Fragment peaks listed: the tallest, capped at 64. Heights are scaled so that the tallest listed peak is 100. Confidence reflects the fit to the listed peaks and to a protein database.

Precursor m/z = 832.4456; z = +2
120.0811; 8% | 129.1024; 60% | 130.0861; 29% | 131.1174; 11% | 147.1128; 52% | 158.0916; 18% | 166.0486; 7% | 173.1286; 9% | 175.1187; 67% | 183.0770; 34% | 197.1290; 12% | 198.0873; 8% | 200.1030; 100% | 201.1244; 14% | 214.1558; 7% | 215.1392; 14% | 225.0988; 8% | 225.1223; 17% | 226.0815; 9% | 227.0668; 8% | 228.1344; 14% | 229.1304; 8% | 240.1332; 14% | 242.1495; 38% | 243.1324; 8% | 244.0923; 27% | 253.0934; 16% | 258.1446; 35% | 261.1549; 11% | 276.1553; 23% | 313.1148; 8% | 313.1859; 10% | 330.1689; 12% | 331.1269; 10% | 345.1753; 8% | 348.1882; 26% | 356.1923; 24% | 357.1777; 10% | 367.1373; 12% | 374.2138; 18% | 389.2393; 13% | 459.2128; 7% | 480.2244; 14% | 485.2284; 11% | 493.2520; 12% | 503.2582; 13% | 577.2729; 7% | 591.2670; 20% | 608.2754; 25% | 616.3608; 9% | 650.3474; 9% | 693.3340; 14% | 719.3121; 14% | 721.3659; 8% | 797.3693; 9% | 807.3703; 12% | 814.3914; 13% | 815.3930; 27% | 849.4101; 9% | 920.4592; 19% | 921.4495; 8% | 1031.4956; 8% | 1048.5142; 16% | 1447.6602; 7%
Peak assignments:
147.1128 y1
276.1553 y2
389.2393 y3
616.3608 y5
200.1030 b2
313.1859 b3
693.3340 b6
807.3703 b7
920.4592 b8
1048.5142 b9
129.1024 y1-H2O
130.0861 y1-NH3
258.1446 y2-H2O
183.0770 b2-NH3
1031.4956 b9-NH3
356.1923 internal NLQ
357.1777 internal LQD
367.1373 internal DHN
493.2520 internal HNLQ
Putative IDs:
- AQLQDHNLQVQLEK, probability 0.99
Modified residues: none
Formula: C71H118N22O24
Theoretical neutral mass: 1662.8689 Da
Precursor error: +4.6 ppm
Share of listed intensity explained: 43%
Bonds covered: 9 of 13
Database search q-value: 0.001
Protein's organism: Chlamydomonas reinhardtii
Residues the ladder does not order: A1-Q2, Q4-H6, V10-Q11

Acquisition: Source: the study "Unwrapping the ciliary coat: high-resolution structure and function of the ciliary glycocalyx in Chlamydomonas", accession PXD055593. The origin of the sample is Chlamydomonas reinhardtii. Sample details: strain: M32; genotype: wild type; material: isolated cilia. The peptides result from digestion with trypsin. Which instrument and fragmentation? Q Exactive HF and HCD.